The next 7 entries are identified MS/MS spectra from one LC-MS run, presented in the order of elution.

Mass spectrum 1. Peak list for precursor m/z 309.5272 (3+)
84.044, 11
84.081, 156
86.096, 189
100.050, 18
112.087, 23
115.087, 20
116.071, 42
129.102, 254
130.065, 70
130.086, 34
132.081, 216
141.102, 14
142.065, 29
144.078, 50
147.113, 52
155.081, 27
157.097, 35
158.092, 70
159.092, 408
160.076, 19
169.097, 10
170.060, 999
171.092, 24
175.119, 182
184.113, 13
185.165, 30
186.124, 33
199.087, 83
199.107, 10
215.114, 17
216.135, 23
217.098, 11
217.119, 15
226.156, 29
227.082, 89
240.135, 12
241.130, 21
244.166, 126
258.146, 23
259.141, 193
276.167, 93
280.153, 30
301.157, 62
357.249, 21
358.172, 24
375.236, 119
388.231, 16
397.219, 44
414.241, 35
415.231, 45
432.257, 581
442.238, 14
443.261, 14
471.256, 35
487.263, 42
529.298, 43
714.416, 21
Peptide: VLGKGDLPK (prob. 90%)
Theoretical neutral mass: 925.5597 Da
Source protein: Ribosomal protein RPL27A (RPL27A, A0A125YTM2)
Explained peaks: 84.08 imm K-NH3 | 86.10 imm L/I | 129.10 y1-H2O | 130.09 y1-NH3 | 147.11 y1 | 185.17 a2 | 226.16 y2-H2O | 244.17 y2 | 357.25 y3 | 529.30 y5 | 714.42 y7

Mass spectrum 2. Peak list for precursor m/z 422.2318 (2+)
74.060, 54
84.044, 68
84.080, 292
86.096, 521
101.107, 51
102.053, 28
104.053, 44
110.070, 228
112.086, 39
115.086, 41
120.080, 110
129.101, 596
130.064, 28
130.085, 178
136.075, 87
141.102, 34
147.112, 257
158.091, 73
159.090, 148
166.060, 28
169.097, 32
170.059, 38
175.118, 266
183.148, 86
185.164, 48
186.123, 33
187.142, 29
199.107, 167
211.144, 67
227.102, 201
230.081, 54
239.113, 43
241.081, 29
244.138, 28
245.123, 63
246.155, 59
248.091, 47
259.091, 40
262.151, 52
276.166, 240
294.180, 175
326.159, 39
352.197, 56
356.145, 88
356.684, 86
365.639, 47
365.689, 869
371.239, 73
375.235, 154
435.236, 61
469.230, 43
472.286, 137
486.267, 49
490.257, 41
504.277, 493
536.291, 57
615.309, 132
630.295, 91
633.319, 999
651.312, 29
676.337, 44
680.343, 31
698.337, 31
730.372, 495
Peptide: LPEELSR (prob. 99%)
Theoretical neutral mass: 842.4498 Da
Source protein: NADP-dependent succinate-semialdehyde dehydrogenase (TGME49_257480, S8GL69)
Explained peaks: 84.04 imm E-H2O | 86.10 imm L/I | 102.05 imm E | 112.09 imm R-NH3 | 158.09 y1-NH3 | 175.12 y1 | 183.15 a2 | 199.11 internal-PE-CO | 211.14 b2 | 227.10 internal-PE | 241.08 internal-EE-H2O | 244.14 y2-H2O | 245.12 y2-NH3 | 259.09 internal-EE | 262.15 y2 | 356.15 internal-PEE | 356.68 y6-H2O²⁺ | 365.69 y6²⁺ | 375.24 y3 | 469.23 b4 | 486.27 y4-H2O | 504.28 y4 | 615.31 y5-H2O | 633.32 y5 | 730.37 y6

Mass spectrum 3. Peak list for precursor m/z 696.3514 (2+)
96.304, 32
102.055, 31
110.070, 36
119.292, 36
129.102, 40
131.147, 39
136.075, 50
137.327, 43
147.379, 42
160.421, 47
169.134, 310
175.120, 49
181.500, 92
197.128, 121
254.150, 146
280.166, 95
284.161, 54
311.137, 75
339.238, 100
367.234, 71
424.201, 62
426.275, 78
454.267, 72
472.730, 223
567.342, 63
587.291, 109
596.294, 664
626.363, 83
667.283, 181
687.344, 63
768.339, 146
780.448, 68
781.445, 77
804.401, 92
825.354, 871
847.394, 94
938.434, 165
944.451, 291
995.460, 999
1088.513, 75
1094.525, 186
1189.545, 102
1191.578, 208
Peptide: LSPVGLGTASSC(cam)SR (prob. 99%)
Theoretical neutral mass: 1390.6875 Da
Source protein: Transporter, major facilitator family protein (TGME49_316280, S8G252)
Explained peaks: 169.13 internal-PV-CO | 175.12 y1 | 197.13 internal-PV | 254.15 internal-PVG | 280.17 b3-H2O | 284.16 internal-SPV | 367.23 internal-PVGL | 426.28 a5 | 454.27 b5 | 587.29 y12-H2O²⁺ | 596.29 y12²⁺ | 667.28 y6 | 687.34 precursor-H2O²⁺ | 768.34 y7 | 825.35 y8 | 938.43 y9 | 995.46 y10 | 1094.53 y11 | 1191.58 y12

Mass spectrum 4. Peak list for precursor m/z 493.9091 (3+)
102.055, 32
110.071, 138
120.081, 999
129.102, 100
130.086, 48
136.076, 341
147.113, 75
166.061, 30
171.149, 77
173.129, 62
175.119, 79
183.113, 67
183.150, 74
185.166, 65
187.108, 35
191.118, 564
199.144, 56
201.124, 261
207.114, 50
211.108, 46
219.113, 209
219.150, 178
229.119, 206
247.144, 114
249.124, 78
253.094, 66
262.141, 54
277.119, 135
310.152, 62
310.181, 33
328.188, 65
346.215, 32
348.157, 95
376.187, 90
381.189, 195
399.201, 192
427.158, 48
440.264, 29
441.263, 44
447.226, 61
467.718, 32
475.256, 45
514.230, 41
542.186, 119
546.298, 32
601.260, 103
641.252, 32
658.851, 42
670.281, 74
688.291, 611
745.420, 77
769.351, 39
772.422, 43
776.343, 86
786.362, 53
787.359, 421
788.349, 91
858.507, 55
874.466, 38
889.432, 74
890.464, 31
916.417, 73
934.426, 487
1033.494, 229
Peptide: AFEVVFVSSDHDK (prob. 99%)
Theoretical neutral mass: 1478.7042 Da
Source protein: protein-disulfide reductase (TGME49_225060, S8GEZ4)
Explained peaks: 102.06 imm E | 110.07 imm H | 120.08 imm F | 129.10 y1-H2O | 130.09 y1-NH3 | 147.11 y1 | 171.15 internal-VV-CO | 187.11 internal-VS | 191.12 a2 | 199.14 internal-VV | 201.12 internal-EV-CO | 211.11 internal-EV-H2O | 219.11 b2 | 219.15 internal-VF-CO | 229.12 internal-EV | 247.14 internal-VF | 249.12 internal-FE-CO | 253.09 internal-DH | 262.14 y2 | 277.12 internal-FE | 328.19 internal-EVV | 346.22 internal-VVF | 348.16 b3 | 376.19 internal-FEV | 381.19 y3-H2O | 399.20 y3 | 427.16 internal-SSDH | 447.23 b4 | 467.72 y8²⁺ | 475.26 internal-FEVV | 514.23 y4 | 546.30 b5 | 601.26 y5 | 670.28 y6-H2O | 688.29 y6 | 769.35 y7-H2O | 787.36 y7 | 916.42 y8-H2O | 934.43 y8 | 1033.49 y9

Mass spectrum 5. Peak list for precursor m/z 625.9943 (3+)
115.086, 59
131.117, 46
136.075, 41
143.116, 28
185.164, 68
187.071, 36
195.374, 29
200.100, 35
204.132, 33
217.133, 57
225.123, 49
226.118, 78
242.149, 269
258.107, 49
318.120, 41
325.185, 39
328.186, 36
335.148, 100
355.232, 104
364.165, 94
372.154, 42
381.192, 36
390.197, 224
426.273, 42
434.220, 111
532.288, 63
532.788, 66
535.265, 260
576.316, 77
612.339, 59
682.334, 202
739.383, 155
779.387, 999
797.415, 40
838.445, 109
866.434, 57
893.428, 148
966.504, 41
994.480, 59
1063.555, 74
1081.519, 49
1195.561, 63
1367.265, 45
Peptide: VLDAQGTGAPQVYVLC(cam)GK (prob. 90%)
Theoretical neutral mass: 1874.9560 Da
Source protein: Splicing factor 3b, subunit 3, putative (TGME49_230960, A0A125YIG4)
Explained peaks: 136.08 imm Y | 185.16 a2 | 204.13 y2 | 226.12 internal-GAP | 325.19 internal-PQV | 328.19 b3 | 364.17 y3 | 372.15 internal-DAQG | 532.29 y9²⁺ | 532.79 y9²⁺ iso1 | 576.32 y5 | 739.38 y6 | 838.45 y7 | 893.43 b10-NH3 | 966.50 y8 | 1063.56 y9
Likely interfering peptide: IQLAGEAGGSTNPFTVC(cam)R, 3+, precursor 626.64. Ions: 242.15 b2 | 335.15 y2 | 355.23 b3 | 426.27 b4 | 434.22 y3 | 535.27 y4 | 682.33 y5 | 779.39 y6 | 797.42 b9 | 994.48 y8

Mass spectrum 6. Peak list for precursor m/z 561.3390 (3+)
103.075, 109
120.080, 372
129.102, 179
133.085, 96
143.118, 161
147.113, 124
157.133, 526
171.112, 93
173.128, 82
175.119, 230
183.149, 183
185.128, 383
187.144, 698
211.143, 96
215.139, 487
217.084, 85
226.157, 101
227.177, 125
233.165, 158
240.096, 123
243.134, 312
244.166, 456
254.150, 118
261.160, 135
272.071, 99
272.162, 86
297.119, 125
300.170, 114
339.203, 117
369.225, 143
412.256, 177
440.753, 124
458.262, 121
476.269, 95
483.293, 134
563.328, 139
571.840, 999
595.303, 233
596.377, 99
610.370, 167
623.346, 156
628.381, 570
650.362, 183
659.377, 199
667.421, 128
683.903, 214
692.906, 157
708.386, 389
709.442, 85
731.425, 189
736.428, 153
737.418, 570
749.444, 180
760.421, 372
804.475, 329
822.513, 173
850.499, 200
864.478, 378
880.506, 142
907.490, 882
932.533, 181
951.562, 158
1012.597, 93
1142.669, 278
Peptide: ALLELPIQHALAPAPK (prob. 99%)
Theoretical neutral mass: 1680.9927 Da
Source protein: Myosin head (Motor domain) domain-containing protein (TGME49_291020, S8F3J9)
Explained peaks: 129.10 y1-H2O | 147.11 y1 | 157.13 a2 | 185.13 b2 | 226.16 y2-H2O | 244.17 y2 | 339.20 internal-PIQ | 412.26 y4 | 483.29 y5 | 563.33 y11-NH3²⁺ | 571.84 y11²⁺ | 596.38 y6 | 628.38 y12²⁺ | 667.42 y7 | 683.90 y13-H2O²⁺ | 692.91 y13²⁺ | 749.44 y14²⁺ | 804.48 y8 | 932.53 y9 | 1142.67 y11

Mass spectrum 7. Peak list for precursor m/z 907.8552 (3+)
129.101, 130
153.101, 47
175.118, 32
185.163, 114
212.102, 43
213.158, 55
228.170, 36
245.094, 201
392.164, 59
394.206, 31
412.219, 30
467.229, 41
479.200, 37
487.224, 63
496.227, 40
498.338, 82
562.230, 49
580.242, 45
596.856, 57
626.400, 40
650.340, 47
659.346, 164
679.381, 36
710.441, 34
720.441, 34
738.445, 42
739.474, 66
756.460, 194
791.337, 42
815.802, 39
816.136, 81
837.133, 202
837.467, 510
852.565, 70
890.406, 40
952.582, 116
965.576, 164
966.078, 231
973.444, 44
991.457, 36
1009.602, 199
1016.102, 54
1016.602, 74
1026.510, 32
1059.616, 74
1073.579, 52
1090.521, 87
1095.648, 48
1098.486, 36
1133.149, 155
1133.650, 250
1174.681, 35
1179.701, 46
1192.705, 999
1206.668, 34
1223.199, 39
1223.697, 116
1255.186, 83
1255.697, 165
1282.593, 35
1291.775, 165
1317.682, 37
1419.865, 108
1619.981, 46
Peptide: IVPM(ox)FSTPNVTVKVPNELLQPLLR (prob. 99%)
Theoretical neutral mass: 2720.5299 Da
Source protein: Rhoptry neck protein RON8 (RON8, S8F1T4)
Explained peaks: 175.12 y1 | 185.16 a2 | 213.16 b2 | 392.16 internal-PM(ox)F | 412.22 internal-TPNV | 498.34 y4 | 580.24 internal-PM(ox)FST | 596.86 y10²⁺ | 626.40 y5 | 710.44 y12²⁺ | 739.47 y6 | 837.13 y22³⁺ | 837.47 y22³⁺ iso1 | 852.57 y7 | 965.58 y17²⁺ | 966.08 y17²⁺ iso1 | 1016.10 y18²⁺ | 1016.60 y18²⁺ iso1 | 1059.62 y19²⁺ | 1095.65 y9 | 1133.15 y20²⁺ | 1133.65 y20²⁺ iso1 | 1174.68 y10-H2O | 1192.71 y10 | 1206.67 y21²⁺ | 1223.20 y22-CH4SO²⁺ | 1255.19 y22²⁺ | 1255.70 y22²⁺ iso1 | 1291.78 y11 | 1419.87 y12 | 1619.98 y14

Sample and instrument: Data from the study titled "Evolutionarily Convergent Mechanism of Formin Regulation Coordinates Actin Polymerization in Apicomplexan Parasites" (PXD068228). This sample is of Toxoplasma gondii ME49 origin. Experimental condition: strain: ME49; extract: in-gel tryptic digest. Enzyme: trypsin. Acquisition instrument: Orbitrap Eclipse.